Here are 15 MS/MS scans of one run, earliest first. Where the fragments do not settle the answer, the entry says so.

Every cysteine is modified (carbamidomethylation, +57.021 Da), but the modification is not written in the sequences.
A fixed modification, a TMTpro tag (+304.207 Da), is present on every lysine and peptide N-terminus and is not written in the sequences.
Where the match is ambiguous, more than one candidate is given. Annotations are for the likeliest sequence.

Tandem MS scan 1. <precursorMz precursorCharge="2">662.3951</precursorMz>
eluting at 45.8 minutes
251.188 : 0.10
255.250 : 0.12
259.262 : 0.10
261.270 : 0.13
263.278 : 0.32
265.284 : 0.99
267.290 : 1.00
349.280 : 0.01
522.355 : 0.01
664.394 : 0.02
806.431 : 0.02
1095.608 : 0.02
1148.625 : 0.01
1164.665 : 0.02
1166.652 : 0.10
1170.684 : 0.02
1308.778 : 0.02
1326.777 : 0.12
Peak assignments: -
Likeliest peptide: no peptide assigned

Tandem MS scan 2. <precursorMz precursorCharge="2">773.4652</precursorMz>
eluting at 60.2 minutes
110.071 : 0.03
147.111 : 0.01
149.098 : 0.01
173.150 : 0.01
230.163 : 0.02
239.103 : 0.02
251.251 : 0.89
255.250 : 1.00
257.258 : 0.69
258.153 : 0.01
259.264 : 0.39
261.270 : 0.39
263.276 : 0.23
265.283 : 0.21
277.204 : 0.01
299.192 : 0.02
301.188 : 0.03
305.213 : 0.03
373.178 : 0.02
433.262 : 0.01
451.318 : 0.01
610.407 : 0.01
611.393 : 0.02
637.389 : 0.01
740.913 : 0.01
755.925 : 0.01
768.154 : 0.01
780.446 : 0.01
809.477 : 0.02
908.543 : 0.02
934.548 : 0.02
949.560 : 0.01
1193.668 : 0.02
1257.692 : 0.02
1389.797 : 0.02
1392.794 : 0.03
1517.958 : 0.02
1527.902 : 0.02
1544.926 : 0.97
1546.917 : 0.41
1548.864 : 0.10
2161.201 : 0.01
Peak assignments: -
Likeliest peptide: unassigned

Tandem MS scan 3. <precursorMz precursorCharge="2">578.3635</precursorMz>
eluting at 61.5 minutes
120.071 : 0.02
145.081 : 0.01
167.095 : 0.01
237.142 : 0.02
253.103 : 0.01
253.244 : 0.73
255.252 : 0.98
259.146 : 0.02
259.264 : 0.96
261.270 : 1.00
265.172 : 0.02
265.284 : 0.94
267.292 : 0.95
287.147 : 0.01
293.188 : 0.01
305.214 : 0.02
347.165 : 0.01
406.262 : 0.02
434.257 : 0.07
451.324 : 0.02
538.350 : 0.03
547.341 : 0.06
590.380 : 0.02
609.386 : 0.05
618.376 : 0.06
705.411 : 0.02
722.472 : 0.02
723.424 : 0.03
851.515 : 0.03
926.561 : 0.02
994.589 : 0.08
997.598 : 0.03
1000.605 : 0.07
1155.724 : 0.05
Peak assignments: 434.257 (b1), 547.341 (b2), 618.376 (b3), 1155.724 (precursor), 609.386 (y5), 538.350 (y4), 722.472 (y6), 406.262 (a1), 590.380 (a3), 305.214 (tag ion)
Likeliest peptide: EIAILHR (0.40)

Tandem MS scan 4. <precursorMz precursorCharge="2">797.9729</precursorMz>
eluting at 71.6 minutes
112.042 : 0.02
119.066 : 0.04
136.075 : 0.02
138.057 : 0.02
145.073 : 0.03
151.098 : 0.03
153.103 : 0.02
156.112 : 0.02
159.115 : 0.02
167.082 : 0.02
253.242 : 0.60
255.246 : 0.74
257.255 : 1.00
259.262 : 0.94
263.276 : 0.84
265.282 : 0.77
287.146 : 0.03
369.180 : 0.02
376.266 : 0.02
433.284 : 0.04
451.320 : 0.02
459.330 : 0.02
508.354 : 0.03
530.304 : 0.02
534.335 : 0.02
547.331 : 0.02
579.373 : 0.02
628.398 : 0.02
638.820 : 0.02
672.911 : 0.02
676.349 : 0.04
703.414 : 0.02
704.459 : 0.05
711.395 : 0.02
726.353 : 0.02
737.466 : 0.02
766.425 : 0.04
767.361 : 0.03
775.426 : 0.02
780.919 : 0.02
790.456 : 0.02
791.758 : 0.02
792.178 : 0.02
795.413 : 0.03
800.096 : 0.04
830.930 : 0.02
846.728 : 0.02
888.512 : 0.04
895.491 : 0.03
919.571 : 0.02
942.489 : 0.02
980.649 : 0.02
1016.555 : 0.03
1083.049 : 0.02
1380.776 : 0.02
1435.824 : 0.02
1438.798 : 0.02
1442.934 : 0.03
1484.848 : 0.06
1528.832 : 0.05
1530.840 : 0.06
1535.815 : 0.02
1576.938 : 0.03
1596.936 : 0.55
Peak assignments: 676.349 (b3), 888.512 (b5), 1016.555 (b6), 451.320 (y1), 579.373 (y3), 919.571 (y6), 775.426 (b4)
Likeliest peptide: QNEVLQGAK (0.35)

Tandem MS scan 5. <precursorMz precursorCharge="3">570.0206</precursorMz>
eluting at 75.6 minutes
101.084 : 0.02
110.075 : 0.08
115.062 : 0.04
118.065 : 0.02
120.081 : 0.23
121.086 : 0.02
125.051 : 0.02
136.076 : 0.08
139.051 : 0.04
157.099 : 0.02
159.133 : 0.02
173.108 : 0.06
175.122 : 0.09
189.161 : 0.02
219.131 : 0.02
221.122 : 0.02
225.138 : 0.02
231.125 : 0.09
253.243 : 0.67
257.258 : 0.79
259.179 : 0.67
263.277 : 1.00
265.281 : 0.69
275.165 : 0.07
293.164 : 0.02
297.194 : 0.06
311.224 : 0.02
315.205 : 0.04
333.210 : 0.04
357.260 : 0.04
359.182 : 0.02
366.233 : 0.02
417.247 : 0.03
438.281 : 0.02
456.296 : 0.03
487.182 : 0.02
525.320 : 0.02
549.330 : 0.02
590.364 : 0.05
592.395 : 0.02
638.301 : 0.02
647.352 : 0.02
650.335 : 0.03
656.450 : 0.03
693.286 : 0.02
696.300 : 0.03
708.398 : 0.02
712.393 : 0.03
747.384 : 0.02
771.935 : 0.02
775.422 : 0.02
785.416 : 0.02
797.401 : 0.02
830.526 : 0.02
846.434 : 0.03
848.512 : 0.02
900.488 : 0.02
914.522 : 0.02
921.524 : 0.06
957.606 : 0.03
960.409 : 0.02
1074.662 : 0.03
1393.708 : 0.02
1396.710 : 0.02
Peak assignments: -
Likeliest peptide: no reliable match

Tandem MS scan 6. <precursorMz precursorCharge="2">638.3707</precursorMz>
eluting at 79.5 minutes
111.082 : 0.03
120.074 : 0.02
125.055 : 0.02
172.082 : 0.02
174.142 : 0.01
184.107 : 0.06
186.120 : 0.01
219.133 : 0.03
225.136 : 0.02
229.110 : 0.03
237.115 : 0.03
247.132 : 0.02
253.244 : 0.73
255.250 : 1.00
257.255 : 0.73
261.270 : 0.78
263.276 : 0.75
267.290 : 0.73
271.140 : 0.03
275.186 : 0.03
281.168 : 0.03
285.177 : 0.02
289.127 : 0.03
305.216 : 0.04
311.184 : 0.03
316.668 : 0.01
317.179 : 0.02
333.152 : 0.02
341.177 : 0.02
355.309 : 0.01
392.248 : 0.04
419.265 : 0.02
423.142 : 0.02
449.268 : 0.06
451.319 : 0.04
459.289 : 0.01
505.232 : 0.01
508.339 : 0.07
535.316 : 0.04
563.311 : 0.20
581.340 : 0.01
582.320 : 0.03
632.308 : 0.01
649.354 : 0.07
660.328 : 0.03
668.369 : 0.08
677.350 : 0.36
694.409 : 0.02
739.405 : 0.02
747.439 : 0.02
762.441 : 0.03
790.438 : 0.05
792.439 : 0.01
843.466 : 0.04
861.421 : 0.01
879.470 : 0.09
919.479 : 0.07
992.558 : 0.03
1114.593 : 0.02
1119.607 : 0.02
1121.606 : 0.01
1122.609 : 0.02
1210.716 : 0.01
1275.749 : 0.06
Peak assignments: -
Likeliest peptide: no confident match

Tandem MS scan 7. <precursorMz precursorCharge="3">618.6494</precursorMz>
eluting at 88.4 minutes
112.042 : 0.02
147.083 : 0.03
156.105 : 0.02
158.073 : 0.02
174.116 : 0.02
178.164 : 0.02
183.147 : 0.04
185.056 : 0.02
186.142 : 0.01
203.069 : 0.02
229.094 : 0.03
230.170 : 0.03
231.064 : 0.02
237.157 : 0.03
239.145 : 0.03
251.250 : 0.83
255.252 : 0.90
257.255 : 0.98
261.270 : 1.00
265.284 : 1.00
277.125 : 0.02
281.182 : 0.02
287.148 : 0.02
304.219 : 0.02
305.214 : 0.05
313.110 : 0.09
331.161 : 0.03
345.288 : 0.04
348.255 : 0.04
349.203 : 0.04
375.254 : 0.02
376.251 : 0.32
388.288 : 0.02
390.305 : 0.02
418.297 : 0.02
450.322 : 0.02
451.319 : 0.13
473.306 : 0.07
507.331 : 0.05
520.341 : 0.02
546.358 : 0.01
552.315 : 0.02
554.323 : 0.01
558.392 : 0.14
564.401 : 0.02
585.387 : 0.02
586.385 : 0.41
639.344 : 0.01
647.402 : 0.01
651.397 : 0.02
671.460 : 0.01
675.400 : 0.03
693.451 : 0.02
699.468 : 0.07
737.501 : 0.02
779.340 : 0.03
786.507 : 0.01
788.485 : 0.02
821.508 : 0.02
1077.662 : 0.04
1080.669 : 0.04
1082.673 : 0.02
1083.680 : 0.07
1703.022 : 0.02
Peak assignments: -
Likeliest peptide: none found

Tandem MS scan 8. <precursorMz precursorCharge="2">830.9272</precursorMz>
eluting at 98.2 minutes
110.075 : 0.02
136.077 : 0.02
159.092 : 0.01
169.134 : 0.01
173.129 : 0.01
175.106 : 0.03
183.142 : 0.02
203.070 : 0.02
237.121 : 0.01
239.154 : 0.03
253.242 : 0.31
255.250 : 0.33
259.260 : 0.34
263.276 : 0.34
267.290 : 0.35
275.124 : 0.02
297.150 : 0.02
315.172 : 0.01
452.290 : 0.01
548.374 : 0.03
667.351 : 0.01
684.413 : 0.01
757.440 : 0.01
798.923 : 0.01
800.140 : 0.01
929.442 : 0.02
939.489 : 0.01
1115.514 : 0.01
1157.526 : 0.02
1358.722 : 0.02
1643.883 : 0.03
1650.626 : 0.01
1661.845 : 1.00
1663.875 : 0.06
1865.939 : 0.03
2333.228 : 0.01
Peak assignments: 136.077 (immonium Y), 452.290 (b1), 939.489 (b5)
Likeliest peptide: FMQEVAAQNYR (0.35)

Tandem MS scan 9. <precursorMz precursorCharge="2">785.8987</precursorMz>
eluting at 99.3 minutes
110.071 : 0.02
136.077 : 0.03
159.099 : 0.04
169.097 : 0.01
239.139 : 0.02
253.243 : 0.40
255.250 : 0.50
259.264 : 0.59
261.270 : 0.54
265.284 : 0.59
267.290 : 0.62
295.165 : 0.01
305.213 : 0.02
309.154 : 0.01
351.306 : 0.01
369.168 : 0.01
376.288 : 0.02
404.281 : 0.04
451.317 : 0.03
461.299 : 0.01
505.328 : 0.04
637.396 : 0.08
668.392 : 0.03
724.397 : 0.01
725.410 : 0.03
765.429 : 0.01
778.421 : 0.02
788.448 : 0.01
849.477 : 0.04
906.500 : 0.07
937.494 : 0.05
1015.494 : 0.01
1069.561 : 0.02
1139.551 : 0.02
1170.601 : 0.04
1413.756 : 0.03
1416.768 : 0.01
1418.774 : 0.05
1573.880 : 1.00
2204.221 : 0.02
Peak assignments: -
Likeliest peptide: unassigned

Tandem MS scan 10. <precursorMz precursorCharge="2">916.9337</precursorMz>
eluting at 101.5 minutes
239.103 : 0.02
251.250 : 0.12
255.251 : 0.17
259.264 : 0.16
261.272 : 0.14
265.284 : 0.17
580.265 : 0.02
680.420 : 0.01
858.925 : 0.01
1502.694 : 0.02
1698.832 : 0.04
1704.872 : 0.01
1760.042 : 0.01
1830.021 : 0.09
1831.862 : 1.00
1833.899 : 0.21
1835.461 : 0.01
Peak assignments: -
Likeliest peptide: unidentified

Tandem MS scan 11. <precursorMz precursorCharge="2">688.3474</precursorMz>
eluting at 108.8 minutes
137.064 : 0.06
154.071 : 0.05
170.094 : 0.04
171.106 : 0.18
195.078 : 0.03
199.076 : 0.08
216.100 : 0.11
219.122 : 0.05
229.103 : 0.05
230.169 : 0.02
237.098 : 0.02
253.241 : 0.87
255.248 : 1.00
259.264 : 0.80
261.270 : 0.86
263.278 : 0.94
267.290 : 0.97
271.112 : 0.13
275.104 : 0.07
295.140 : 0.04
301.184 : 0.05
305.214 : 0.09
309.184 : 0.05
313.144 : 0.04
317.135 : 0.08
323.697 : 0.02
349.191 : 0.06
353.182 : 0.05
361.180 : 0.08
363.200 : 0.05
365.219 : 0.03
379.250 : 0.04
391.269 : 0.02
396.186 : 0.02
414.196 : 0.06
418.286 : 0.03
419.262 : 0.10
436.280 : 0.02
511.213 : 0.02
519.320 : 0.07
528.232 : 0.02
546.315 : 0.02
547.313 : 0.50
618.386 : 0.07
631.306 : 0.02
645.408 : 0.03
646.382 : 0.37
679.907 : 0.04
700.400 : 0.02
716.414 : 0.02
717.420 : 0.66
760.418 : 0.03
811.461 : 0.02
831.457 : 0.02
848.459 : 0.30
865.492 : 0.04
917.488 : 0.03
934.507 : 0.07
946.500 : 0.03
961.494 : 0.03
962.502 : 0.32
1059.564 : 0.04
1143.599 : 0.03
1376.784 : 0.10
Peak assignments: -
Likeliest peptide: no confident match

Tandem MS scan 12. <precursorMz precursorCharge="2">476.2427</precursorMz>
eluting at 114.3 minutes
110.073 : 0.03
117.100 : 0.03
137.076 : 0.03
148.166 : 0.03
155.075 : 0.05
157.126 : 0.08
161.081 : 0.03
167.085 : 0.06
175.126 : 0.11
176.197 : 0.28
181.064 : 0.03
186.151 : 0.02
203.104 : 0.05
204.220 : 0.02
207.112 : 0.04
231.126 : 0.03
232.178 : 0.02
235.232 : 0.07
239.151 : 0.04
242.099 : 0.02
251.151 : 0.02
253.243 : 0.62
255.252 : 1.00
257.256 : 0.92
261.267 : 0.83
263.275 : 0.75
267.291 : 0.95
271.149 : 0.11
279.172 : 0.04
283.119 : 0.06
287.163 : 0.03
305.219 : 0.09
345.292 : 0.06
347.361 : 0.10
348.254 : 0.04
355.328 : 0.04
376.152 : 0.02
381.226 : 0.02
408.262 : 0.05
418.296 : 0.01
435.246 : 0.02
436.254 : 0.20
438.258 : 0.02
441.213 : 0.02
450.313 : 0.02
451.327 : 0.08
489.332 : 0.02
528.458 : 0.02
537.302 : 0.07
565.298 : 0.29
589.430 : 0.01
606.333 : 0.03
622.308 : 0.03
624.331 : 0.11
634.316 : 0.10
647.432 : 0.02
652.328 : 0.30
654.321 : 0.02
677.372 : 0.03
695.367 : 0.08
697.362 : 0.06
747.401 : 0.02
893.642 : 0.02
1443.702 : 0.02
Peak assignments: -
Likeliest peptide: no confident match

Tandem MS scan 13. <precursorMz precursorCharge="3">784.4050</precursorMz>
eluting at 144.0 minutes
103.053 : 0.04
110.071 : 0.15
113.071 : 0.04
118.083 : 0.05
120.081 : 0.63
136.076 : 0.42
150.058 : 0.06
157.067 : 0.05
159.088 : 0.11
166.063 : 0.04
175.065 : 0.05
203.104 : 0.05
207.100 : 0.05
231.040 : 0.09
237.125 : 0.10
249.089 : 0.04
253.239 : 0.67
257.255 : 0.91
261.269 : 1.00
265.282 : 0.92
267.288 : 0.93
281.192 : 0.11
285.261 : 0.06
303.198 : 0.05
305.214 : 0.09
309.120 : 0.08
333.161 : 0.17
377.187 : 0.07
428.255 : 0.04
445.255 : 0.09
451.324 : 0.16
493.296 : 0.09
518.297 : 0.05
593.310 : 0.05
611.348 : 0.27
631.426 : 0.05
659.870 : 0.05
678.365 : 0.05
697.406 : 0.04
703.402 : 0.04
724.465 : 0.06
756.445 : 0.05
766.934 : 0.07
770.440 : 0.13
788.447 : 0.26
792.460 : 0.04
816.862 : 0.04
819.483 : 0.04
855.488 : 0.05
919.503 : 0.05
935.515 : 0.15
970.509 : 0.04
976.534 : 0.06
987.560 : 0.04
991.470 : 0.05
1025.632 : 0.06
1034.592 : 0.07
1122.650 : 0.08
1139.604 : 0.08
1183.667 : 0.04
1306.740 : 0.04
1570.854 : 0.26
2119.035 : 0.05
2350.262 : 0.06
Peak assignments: 120.081 (immonium F), 611.348 (y2), 788.447 (b5), 451.324 (y1), 935.515 (b6), 770.440 (b5-18), 493.296 (b2), 305.214 (tag ion), 1034.592 (b7), 855.488 (y4), 970.509 (y5)
Likeliest peptide: TSPPTFVSEMDMLCK (0.98)
Residues the ladder does not order: T1-S2, P3-T5, S8-M10, M12-L13

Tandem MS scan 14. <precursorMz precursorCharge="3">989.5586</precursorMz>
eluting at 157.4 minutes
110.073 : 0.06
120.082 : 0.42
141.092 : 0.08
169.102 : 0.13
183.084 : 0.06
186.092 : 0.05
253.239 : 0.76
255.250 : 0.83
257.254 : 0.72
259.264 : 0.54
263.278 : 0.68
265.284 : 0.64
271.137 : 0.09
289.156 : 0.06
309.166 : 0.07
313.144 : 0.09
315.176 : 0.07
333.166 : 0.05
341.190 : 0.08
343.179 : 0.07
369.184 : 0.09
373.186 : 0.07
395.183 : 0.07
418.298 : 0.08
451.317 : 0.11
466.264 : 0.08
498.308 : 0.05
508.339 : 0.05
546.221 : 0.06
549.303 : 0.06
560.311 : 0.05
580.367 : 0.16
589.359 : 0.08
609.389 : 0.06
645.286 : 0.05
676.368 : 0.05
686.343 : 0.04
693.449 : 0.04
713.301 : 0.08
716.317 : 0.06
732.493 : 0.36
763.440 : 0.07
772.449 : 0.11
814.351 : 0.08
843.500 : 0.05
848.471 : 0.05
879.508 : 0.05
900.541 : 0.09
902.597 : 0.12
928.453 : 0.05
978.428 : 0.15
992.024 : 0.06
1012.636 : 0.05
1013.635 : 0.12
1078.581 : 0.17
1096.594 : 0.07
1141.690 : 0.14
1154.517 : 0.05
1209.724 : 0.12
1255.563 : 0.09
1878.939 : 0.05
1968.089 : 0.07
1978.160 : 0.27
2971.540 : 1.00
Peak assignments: -
Likeliest peptide: none found

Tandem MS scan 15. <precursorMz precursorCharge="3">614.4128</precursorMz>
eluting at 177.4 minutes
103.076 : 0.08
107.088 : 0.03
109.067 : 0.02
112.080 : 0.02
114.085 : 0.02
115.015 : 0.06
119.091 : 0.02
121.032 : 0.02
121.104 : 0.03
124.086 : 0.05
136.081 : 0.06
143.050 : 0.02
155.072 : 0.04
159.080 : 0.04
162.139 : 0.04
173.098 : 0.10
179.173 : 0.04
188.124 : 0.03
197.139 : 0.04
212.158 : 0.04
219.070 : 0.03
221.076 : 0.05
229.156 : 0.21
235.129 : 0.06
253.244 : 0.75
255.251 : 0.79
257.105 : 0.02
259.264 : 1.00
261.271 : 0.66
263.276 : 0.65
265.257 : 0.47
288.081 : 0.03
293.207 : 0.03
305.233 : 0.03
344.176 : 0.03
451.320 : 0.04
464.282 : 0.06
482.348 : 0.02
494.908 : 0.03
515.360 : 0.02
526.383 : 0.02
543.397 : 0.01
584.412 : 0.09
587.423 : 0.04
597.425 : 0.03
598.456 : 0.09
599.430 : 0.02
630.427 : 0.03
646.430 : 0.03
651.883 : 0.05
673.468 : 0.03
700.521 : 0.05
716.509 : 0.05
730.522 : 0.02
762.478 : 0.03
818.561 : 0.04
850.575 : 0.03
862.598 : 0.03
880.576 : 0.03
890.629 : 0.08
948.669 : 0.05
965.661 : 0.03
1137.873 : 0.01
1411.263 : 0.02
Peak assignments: -
Likeliest peptide: no peptide assigned

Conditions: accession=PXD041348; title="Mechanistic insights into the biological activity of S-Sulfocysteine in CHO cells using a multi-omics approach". The analysed material came from Cricetulus griseus. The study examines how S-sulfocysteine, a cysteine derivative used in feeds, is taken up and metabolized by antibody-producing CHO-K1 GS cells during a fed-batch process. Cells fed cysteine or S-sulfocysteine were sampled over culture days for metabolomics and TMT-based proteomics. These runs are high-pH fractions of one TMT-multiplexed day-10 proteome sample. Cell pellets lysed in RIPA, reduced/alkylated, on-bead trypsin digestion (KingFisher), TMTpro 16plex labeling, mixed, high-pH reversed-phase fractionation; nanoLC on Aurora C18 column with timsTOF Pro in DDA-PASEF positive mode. Sample conditions: run type: fraction series; strain: CHO-K1 GS; material: cells; extract: tryptic peptides, high pH reversed-phase fraction; fraction: fraction 3. enzyme=trypsin. Analysis was carried out on timsTOF Pro.